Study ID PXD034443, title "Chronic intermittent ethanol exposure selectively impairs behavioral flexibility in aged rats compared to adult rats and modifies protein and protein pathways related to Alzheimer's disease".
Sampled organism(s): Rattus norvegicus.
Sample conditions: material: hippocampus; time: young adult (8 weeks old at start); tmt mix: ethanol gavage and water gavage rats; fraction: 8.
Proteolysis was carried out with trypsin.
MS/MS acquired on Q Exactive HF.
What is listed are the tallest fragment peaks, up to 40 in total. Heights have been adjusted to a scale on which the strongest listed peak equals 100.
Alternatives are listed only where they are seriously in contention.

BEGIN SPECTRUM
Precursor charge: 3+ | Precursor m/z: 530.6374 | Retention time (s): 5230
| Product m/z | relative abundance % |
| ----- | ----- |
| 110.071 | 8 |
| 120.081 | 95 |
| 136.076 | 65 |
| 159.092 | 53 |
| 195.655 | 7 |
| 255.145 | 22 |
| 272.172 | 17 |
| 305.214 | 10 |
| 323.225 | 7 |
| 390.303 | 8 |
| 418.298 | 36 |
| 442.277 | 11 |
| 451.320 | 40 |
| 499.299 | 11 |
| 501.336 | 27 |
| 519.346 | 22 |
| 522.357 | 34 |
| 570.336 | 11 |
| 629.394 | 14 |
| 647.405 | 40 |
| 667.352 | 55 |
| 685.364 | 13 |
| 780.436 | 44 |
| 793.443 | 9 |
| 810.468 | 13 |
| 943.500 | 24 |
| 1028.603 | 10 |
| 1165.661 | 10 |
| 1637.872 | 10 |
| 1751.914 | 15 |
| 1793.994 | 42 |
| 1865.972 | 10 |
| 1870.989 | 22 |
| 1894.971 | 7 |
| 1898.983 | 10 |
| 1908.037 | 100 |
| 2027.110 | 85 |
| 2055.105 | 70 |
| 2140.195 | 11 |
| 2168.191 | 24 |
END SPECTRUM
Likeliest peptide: [+304.2071]-ITQYLD[-18.0106]AGGIPR
Certainty: 0.90
Mods: a TMTpro tag on the N-terminus and dehydration on D6 | Elemental formula: C66[13C]7H117N17[15N]2O20 | Theoretical neutral mass: 1588.8898 Da | Mass error: +0.4 ppm | Intensity explained: 39% | Backbone bonds with an ion: 9 of 11 | Source protein: Calcium/calmodulin-dependent protein kinase type II subunit alpha (Camk2a, P11275) | Protein positions: 434-445 | Protein's organism: Rattus norvegicus | Order taken from the database: G9-I10, P11-R12
Explained peaks: Imm-Y 136.076; y2-NH3 255.145; y2 272.172; whole tag 305.214; a1 390.303; b1 418.298; y4 442.277; y5 499.299; b2-H2O 501.336; b2 519.346; y6 570.336; b3-H2O 629.394; b3 647.405; y7 667.352; y8 780.436; b4-NH3 793.443; b4 810.468; y9 943.500